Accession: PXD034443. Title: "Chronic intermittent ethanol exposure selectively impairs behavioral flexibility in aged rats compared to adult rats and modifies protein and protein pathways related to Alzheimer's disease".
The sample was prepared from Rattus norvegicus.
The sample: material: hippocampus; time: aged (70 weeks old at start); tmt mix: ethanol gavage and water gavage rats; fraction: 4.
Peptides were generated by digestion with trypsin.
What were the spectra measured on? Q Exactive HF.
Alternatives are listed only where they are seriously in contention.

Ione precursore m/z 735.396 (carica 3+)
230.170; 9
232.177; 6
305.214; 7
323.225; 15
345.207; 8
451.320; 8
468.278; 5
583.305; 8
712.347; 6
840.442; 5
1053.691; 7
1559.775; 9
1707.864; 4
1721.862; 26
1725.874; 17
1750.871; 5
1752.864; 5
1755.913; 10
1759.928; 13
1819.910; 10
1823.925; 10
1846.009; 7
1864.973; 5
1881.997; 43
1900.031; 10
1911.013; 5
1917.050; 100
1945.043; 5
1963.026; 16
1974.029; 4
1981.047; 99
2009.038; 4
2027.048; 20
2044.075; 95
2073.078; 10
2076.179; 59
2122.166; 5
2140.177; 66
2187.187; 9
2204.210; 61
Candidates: {"(+304.21)-YDEM(+15.99)VESM(+15.99)K(+304.21)K(+304.21)": "90%"}
Molecular formula: C77[13C]21H161N15[15N]6O30S2
Calculated monoisotopic mass: 2203.1686 Da
Stretches of unproven order: M4-K9
Fragment ions: 583.305 = b2 | 451.320 = y1 | 305.214 = intact tag | 1053.691 = y4-CH4SO | 712.347 = b3 | 468.278 = b1